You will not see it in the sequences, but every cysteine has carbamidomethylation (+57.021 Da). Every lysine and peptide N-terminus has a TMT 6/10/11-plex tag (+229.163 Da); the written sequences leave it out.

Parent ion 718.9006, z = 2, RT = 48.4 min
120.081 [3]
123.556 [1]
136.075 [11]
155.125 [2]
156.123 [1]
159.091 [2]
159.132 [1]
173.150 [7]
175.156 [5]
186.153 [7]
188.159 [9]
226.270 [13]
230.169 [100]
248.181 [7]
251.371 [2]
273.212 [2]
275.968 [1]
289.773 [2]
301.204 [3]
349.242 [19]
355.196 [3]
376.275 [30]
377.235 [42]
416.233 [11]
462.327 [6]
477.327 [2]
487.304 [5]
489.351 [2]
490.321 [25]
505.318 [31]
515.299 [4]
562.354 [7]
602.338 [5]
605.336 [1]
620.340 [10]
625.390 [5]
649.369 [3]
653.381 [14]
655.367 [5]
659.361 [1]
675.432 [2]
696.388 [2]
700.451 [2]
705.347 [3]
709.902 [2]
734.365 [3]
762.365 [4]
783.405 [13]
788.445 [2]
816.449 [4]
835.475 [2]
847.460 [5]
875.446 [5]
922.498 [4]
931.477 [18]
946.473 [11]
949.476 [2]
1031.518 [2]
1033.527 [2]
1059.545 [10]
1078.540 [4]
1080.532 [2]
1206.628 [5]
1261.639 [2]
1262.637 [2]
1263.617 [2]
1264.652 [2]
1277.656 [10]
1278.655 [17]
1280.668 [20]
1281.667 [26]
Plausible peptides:
#1 ADVSCLWK [strong]
PTMs: only the fixed ones
Intensity explained: 32%
Bond coverage: 7 of 7
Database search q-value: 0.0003
Source protein: Superkiller complex protein 3 (SKIC3, Q6PGP7)
Residues: 711-718
Protein's organism: Homo sapiens
Observed mass: 1435.787 Da
Residues whose order the peaks leave open: none
Labelled peaks:
376.275 → y1+ +K
562.354 → y2+ +W
675.432 → y3+ +L
835.475 → y4+ +C
922.498 → y5+ +S
301.204 → b1+ +A
416.233 → b2+ +D
515.299 → b3+ +V
602.338 → b4+ +S
762.365 → b5+ +C
875.446 → b6+ +L
273.212 → a1+
487.304 → a3+
734.365 → a5+
709.902 → precursor-H2O++
159.091 → immonium W
230.169 → intact tag
Probably co-isolated: FLYYDEK [z=2] - b2+ 490.321, y2+ 505.318, y3+ 620.340, b3+ 653.381, y4+ 783.405, b4+ 816.449, b5+ 931.477, y5+ 946.473

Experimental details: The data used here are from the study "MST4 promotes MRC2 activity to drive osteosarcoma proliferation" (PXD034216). Taxonomy: Homo sapiens. Experimental condition: strain: SaOS-2; material: osteosarcoma cells; tmt mix: MST4 overexpression and empty vector control, three replicates each. Peptides were produced with trypsin as the protease. Recorded with HCD fragmentation (instrument: Orbitrap Fusion).